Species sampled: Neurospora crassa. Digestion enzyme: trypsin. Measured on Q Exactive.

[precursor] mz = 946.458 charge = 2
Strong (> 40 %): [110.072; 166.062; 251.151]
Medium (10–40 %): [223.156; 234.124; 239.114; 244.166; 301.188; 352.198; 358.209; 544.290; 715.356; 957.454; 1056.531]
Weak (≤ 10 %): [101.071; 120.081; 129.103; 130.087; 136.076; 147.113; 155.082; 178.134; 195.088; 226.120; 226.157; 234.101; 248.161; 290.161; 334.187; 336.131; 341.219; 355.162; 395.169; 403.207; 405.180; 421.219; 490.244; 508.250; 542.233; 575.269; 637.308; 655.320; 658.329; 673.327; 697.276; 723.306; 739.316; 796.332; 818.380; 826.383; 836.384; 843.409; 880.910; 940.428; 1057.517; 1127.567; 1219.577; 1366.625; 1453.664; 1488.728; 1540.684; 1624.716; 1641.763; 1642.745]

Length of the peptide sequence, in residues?
Residue count: 17.

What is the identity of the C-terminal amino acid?
Lysine, symbol K.

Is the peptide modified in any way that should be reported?
Modifications to report: none.

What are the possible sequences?
IHTSSFYVNQGNWGGPK (confident, 99%)

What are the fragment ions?
101.071 = imm(Q), 110.072 = imm(H), 120.081 = imm(F), 129.103 = y1-H2O+, 130.087 = y1-NH3+, 136.076 = imm(Y), 147.113 = y1+, 155.082 = int. GP, 223.156 = a2+, 226.157 = y2-H2O+, 239.114 = int. HT, 244.166 = y2+, 251.151 = b2+, 301.188 = y3+, 334.187 = b3-H2O+, 352.198 = b3+, 358.209 = y4+, 421.219 = b4-H2O+, 508.250 = b5-H2O+, 544.290 = y5+, 655.320 = b6-H2O+, 658.329 = y6+, 673.327 = b6+, 715.356 = y7+, 818.380 = b7-H2O+, 826.383 = y8-NH3+, 836.384 = b7+, 843.409 = y8+, 880.910 = y16-H2O++, 940.428 = y9-NH3+, 957.454 = y9+, 1056.531 = y10+, 1219.577 = y11+, 1453.664 = y13+, 1624.716 = y15-NH3+, 1641.763 = y15+

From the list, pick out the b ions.
b2, b3, b6 and b7.

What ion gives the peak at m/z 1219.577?
Ion y11+ is the peak at m/z 1219.577: the last 11 residues (YVNQGNWGGPK), charge 1+.

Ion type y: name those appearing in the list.
y1, y2, y3, y4, y5, y6, y7, y8, y9, y10, y11, y13 and y15.